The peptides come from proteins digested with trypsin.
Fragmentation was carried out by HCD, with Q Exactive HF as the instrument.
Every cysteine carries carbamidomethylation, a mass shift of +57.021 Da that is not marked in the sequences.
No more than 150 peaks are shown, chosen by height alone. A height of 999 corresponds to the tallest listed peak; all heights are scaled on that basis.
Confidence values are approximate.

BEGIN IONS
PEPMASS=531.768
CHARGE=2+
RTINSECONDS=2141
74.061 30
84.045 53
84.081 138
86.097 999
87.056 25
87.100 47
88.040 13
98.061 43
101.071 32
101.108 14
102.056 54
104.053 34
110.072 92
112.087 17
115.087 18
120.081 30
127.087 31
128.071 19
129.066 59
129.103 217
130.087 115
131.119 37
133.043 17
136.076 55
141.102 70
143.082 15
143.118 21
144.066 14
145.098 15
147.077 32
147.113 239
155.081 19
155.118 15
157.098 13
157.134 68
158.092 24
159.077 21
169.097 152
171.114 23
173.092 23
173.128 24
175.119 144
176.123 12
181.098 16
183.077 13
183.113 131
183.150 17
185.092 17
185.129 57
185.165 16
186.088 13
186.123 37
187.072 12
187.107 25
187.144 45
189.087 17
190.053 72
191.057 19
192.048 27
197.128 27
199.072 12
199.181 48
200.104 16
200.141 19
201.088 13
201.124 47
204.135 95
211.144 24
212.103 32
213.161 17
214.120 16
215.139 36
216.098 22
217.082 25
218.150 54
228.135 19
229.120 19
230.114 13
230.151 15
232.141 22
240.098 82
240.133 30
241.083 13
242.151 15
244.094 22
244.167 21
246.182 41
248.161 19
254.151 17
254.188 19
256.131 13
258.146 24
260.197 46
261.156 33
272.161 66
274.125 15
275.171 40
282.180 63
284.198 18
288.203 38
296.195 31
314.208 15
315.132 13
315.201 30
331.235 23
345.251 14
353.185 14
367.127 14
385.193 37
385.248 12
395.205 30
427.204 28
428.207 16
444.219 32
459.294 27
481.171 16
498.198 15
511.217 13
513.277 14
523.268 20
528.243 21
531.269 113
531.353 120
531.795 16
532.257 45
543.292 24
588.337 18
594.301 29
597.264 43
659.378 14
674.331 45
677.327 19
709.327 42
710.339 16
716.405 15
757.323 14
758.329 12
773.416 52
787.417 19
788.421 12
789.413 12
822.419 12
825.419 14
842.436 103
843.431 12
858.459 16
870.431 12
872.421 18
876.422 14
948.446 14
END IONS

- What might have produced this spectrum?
  QAM(ox)QEQLAK
Certainty: 0.99

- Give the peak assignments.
  y1 147.113, y2 218.150, y3 331.235, y4 459.294, y4 2+ 230.151, y5 588.337, b2 200.104, y1-H2O 129.103, y1-NH3 130.087, y2-H2O 200.141, y2-NH3 201.124, y3-NH3 314.208, b2-NH3 183.077, a1 101.071, Imm-E-H2O 84.045, Imm-K-NH3 84.081, Imm-L/I 86.097, Imm-K 101.108, Imm-E 102.056, Imm-M 104.053, Imm-L/I iso1 87.100

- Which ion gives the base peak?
  The annotation at m/z 86.097 is Imm-L/I, which stands for the immonium ion of leucine or isoleucine.

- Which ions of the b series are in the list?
  b2.

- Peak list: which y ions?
  y1, y2, y3, y4 and y5.

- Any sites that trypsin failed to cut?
  No site was missed.